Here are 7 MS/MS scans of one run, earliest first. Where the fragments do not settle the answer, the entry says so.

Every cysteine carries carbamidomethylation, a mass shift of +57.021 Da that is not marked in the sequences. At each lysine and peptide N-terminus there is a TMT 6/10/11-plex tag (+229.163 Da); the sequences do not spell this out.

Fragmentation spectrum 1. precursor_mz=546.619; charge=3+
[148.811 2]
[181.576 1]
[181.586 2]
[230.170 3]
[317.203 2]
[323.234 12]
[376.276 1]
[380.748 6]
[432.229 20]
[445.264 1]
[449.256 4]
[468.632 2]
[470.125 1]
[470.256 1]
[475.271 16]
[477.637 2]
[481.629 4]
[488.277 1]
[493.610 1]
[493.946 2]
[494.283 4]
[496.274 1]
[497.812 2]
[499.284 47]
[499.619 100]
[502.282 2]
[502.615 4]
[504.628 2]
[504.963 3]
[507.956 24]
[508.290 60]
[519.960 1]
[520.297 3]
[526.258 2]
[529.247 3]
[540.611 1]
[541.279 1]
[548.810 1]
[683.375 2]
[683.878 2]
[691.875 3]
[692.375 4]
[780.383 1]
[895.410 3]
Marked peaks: 323.234 is y3(2+); 380.748 is y4(2+); 445.264 is b2; 780.383 is b5-98; 895.410 is b6-98; 683.375 is b8-98(2+); 540.611 is prec-18(3+); 230.170 is cleaved tag; 683.878 is b8-98(2+)+i
Top candidate: NTS[Phospho]HEDIKR
Confidence: 0.80
Also possible: NT[Phospho]SHEDIKR, 0.10
Too few site-determining ions to place the modification firmly.
Neutral mass: 1636.835 Da

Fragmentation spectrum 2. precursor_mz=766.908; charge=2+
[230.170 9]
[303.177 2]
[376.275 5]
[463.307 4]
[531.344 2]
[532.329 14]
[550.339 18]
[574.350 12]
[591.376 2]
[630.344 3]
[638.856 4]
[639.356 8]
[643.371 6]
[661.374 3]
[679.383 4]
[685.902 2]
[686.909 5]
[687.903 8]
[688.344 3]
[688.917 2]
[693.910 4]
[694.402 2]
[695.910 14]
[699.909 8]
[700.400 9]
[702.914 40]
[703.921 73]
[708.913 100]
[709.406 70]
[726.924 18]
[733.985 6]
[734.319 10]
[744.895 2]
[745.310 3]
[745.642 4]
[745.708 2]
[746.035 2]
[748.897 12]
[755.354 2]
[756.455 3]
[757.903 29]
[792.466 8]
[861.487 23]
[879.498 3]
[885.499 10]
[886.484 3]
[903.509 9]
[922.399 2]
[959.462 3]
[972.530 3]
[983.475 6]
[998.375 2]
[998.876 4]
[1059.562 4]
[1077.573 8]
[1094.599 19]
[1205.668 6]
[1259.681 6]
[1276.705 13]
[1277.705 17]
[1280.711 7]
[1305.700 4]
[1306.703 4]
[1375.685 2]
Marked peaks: 376.275 is y1; 463.307 is y2; 550.339 is y3; 679.383 is y4; 792.466 is y5; 959.462 is y6; 574.350 is b3; 983.475 is b6; 532.329 is y3-18; 661.374 is y4-18; 861.487 is y6-98; 643.371 is b4-98; 756.455 is b5-98; 885.499 is b6-98; 972.530 is b7-98; 1059.562 is b8-98; 757.903 is prec-18(2+); 230.170 is cleaved tag
Top candidate: STRS[Phospho]IESSK
Confidence: 0.95
Also possible: n/a
Explained intensity: 24%
Backbone bonds with an ion: 6 of 8
Neutral mass: 1531.801 Da

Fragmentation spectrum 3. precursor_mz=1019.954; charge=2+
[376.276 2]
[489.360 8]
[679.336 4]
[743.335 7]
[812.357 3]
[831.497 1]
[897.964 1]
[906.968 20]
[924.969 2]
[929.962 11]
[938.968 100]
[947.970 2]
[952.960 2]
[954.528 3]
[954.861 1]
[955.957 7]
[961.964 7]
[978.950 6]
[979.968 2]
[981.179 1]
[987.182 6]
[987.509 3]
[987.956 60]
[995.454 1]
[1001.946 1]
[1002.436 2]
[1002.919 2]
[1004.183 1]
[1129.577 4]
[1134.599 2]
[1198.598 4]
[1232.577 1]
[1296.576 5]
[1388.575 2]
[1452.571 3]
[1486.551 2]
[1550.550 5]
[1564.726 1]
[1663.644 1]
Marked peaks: 376.276 is y1; 489.360 is y2; 1129.577 is y7; 1296.576 is y8; 743.335 is b4; 1550.550 is b10; 1663.644 is b11; 1198.598 is y8-98; 1232.577 is y8-64; 1564.726 is y11-98; 679.336 is b4-64; 812.357 is b5-98; 1452.571 is b10-98; 1486.551 is b10-64; 987.956 is prec-64(2+)
Top candidate: M[Oxidation]HNDS[Phospho]SQYM[Oxidation]DLK
Confidence: 0.85
Also possible: n/a
Explained intensity: 37%
Backbone bonds with an ion: 4 of 11
Neutral mass: 2037.893 Da

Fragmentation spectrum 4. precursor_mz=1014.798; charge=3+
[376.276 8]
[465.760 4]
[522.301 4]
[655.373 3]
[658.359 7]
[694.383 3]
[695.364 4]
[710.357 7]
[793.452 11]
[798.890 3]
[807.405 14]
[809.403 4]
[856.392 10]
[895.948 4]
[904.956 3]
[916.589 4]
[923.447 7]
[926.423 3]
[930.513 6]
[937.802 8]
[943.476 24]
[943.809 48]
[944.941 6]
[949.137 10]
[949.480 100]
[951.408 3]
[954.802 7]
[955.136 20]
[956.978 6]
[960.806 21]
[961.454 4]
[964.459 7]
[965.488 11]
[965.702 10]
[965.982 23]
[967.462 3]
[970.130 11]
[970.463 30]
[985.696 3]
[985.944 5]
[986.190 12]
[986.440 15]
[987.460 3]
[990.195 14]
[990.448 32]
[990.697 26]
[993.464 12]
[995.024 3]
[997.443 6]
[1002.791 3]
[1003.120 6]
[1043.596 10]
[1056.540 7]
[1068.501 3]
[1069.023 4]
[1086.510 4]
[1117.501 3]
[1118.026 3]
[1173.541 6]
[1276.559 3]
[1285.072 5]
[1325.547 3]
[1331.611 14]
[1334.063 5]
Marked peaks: 376.276 is y1; 695.364 is y4; 809.403 is y5; 923.447 is y6; 1086.510 is y7; 1173.541 is y8; 1331.611 is y10; 694.383 is b4; 793.452 is b5; 930.513 is b6; 465.760 is b6(2+); 1043.596 is b7; 522.301 is b7(2+); 658.359 is b10(2+); 856.392 is b13(2+); 1117.501 is b18(2+); 1334.063 is b22(2+); 1068.501 is y7-18; 951.408 is y16-98(2+); 807.405 is b13-98(2+); 926.423 is b15-18(2+); 1285.072 is b22-98(2+); 1325.547 is b22-17(2+); 993.464 is prec-64(3+)
Top candidate: VHNNVHISANS[Phospho]NDGTSYNNGM[Oxidation]DK
Confidence: 0.90
Also possible: VHNNVHIS[Phospho]ANSNDGTSYNNGM[Oxidation]DK, 0.05
Too few site-determining ions to place the modification firmly.
Explained intensity: 22%
Backbone bonds with an ion: 12 of 22
Neutral mass: 3041.372 Da

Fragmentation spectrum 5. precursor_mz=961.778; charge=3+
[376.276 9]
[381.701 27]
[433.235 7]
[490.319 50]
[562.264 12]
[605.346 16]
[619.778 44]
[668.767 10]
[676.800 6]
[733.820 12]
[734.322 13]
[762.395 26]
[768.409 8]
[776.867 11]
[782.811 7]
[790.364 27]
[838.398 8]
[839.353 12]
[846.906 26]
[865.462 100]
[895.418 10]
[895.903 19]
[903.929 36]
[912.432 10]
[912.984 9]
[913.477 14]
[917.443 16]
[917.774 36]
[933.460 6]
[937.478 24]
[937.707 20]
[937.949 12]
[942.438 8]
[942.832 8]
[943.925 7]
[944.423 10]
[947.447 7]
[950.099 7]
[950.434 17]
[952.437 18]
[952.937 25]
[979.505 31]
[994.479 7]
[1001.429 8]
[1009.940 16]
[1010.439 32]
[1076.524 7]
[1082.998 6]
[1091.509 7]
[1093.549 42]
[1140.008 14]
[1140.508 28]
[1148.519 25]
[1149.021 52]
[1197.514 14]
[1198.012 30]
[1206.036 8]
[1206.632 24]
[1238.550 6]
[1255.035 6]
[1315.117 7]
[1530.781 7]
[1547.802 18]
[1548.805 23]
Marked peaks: 376.276 is y1; 490.319 is y2; 605.346 is y3; 768.409 is y4; 865.462 is y5; 433.235 is y5(2+); 979.505 is y6; 1093.549 is y7; 1206.632 is y8; 1547.802 is y11; 762.395 is b5; 381.701 is b5(2+); 668.767 is b9(2+); 782.811 is b11(2+); 839.353 is b12(2+); 895.903 is b13(2+); 1009.940 is b15(2+); 1197.514 is b18(2+); 1076.524 is y7-17; 1530.781 is y11-17; 994.479 is b7-98; 562.264 is b8-98(2+); 1238.550 is b9-98; 619.778 is b9-98(2+); 676.800 is b10-98(2+); 733.820 is b11-98(2+); 790.364 is b12-98(2+); 846.906 is b13-98(2+); 903.929 is b14-98(2+); 1001.429 is b15-17(2+); 1148.519 is b18-98(2+); 734.322 is b11-98(2+)+i; 1010.439 is b15(2+)+i; 1149.021 is b18-98(2+)+i; 1198.012 is b18(2+)+i; 1548.805 is y11+i
Top candidate: SSRSDYS[Phospho]EDNNLLNNPYDNK
Confidence: 0.98
Also possible: n/a
Explained intensity: 69%
Backbone bonds with an ion: 11 of 19
Neutral mass: 2882.312 Da

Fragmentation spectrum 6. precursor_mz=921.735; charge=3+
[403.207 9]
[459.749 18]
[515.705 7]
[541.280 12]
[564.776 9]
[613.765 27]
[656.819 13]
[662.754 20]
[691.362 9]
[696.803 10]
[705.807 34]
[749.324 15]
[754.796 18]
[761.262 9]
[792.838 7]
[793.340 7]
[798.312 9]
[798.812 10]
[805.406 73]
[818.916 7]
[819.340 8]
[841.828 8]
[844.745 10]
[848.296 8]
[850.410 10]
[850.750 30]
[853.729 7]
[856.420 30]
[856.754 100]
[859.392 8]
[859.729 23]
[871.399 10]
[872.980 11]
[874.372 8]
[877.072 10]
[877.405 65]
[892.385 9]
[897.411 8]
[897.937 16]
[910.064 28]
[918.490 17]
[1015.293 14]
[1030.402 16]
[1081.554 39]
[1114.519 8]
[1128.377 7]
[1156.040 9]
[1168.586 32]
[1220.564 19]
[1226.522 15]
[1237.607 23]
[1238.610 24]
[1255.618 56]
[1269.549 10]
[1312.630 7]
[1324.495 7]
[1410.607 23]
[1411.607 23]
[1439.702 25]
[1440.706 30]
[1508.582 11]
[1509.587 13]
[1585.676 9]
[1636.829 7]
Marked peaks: 761.262 is y6; 848.296 is y7; 1015.293 is y8; 1128.377 is y9; 1324.495 is y11; 662.754 is y11(2+); 1508.582 is y13; 754.796 is y13(2+); 798.312 is y14(2+); 841.828 is y15(2+); 691.362 is b4; 805.406 is b5; 918.490 is b6; 1081.554 is b7; 1168.586 is b8; 1255.618 is b9; 1439.702 is b11; 1030.402 is y9-98; 515.705 is y9-98(2+); 1226.522 is y11-98; 613.765 is y11-98(2+); 1410.607 is y13-98; 705.807 is y13-98(2+); 749.324 is y14-98(2+); 792.838 is y15-98(2+); 874.372 is y16-98(2+); 1237.607 is b9-18; 793.340 is y15-98(2+)+i; 798.812 is y14(2+)+i; 1238.610 is b9-18+i; 1411.607 is y13-98+i; 1440.706 is b11+i; 1509.587 is y13+i
Top candidate: EFANNIYSSPSPVLS[Phospho]SS[Phospho]HTEHA
Confidence: 0.45
Also possible: EFANNIYSSPSPVLS[Phospho]SSHT[Phospho]EHA, 0.25; EFANNIYSSPSPVLSS[Phospho]S[Phospho]HTEHA, 0.15; EFANNIYSSPSPVLSS[Phospho]SHT[Phospho]EHA, 0.05
Too few site-determining ions to place the modification firmly.
Neutral mass: 2762.183 Da

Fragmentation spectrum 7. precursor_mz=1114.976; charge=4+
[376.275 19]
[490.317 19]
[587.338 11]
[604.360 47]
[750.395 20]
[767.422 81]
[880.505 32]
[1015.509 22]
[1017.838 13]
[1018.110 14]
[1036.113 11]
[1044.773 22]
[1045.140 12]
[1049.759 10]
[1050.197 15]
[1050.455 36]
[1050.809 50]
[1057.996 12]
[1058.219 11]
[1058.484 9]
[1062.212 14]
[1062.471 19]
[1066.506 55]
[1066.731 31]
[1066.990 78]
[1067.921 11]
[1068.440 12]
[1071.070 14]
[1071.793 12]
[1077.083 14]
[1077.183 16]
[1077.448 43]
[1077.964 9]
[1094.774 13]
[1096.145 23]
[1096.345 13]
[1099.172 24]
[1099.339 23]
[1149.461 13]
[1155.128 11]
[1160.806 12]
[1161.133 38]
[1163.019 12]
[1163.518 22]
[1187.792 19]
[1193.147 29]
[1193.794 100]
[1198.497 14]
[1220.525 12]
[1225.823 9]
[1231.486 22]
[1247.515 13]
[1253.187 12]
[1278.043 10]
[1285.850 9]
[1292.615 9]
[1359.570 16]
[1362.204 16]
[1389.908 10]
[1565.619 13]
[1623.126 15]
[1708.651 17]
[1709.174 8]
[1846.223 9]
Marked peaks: 376.275 is y1; 490.317 is y2; 604.360 is y3; 767.422 is y4; 880.505 is y5; 1015.509 is b7; 1292.615 is b9; 587.338 is y3-17; 750.395 is y4-17
Top candidate: LGEEDLEYNS[Phospho]DNYDKDDYS[Phospho]DEDGNYLYNNK
Confidence: 0.35
Also possible: LGEEDLEYNS[Phospho]DNYDKDDYSDEDGNY[Phospho]LYNNK, 0.05; LGEEDLEYNSDNYDKDDYS[Phospho]DEDGNY[Phospho]LYNNK, 0.05
Too few site-determining ions to place the modification firmly.
Neutral mass: 4455.875 Da

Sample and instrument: Derived from Plasmodium falciparum 3D7. The study examines the role of the calcium-dependent phosphatase PP7 in asexual blood-stage Plasmodium falciparum using a rapamycin-inducible DiCre gene disruption line. Schizonts from vehicle (DMSO) and rapamycin-treated PP7-HA:loxP parasites (five replicates each) were pooled into one TMT10plex set for phosphoproteomics, so each run mixes both conditions. Saponin-lysed schizont pellets, urea lysis, LysC/trypsin digestion, TMT10plex labelling and pooling, SMOAC (TiO2 then Fe-NTA) phosphopeptide enrichment, basic reversed-phase fractionation; Orbitrap Eclipse with HCD MS2 or SPS-MS3 acquisition. The protease used was trypsin. Precursors were fragmented using CID; instrument: Orbitrap Eclipse.